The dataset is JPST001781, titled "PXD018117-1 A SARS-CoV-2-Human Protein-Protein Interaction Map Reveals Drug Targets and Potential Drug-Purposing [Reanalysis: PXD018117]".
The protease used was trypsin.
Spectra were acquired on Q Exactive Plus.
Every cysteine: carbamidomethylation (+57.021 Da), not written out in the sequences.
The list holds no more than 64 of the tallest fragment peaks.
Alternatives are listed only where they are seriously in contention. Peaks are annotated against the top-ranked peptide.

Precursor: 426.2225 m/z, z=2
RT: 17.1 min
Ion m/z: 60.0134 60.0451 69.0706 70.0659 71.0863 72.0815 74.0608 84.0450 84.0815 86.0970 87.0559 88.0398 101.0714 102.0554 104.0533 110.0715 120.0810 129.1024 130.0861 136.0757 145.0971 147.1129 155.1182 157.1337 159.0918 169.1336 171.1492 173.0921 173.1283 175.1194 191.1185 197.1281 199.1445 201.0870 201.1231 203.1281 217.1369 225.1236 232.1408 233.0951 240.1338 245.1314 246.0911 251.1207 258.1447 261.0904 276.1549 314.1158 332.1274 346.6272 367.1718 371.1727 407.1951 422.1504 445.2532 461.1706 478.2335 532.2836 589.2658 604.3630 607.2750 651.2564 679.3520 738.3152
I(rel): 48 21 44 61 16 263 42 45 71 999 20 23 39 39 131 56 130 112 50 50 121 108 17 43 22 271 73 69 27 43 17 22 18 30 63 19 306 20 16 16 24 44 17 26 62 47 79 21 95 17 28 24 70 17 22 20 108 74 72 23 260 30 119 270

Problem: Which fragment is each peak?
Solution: [(175.12, "y(1) +R"), (232.14, "y(2) +G"), (445.25, "y(4) +NV"), (532.28, "y(5) +S"), (679.35, "y(6) +F"), (173.09, "b(2) +TA"), (407.20, "b(4) +FS"), (74.06, "a(1)"), (145.10, "a(2)"), (60.05, "imm(S)"), (72.08, "imm(V)"), (87.06, "imm(N)"), (120.08, "imm(F)")]

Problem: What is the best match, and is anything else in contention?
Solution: TAFSNVGR (near certain, 99%)

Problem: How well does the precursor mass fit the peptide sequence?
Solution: We calculate m/z 426.2221, so the error is +0.9 ppm.

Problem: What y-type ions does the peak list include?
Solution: y1, y2, y4, y5 and y6.